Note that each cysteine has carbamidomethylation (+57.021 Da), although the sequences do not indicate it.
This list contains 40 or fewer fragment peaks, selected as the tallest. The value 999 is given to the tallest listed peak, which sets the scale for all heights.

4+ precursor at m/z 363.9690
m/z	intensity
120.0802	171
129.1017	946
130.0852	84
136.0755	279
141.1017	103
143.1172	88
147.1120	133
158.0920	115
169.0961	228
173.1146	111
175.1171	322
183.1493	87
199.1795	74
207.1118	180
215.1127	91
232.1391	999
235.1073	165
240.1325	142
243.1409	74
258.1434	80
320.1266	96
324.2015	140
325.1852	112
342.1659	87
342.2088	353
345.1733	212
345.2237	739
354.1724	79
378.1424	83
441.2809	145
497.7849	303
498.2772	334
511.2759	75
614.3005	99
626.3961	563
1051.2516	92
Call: KNVVEEKPALIGR (0.99)
Precursor mass error: +0.6 ppm
Explained intensity: 62%
Backbone bonds with an ion: 8 of 12
Protein: Obg-like ATPase 1 (ola-1, P91917)
Location: 5-17
Taxon: Caenorhabditis elegans
Precursor neutral mass: 1451.847 Da
Order not fixed by the main ion series: K1-N2, E5-K7, P8-A9
Labelled peaks:
120.0802	171	?
129.1017	946	?
130.0852	84	?
136.0755	279	?
141.1017	103	internal-PA-CO
143.1172	88	?
147.1120	133	?
158.0920	115	y1-NH3
169.0961	228	internal-PA
173.1146	111	y3 2+
175.1171	322	y1
183.1493	87	?
199.1795	74	?
207.1118	180	?
215.1127	91	y2-NH3
232.1391	999	y2
235.1073	165	?
240.1325	142	internal-EK-H2O
243.1409	74	b2
258.1434	80	internal-EK
320.1266	96	?
324.2015	140	b3-H2O
325.1852	112	b3-NH3
342.1659	87	?
342.2088	353	b3
345.1733	212	?
345.2237	739	y3
354.1724	79	?
378.1424	83	?
441.2809	145	b4
497.7849	303	y9-H2O 2+
498.2772	334	b9 2+
511.2759	75	?
614.3005	99	?
626.3961	563	y6
1051.2516	92	?

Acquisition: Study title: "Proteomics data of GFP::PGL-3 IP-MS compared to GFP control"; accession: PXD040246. The sample was sourced from Caenorhabditis elegans. Digestion enzyme: trypsin. Peptides were fragmented with HCD and the spectra were recorded on Orbitrap Exploris 480.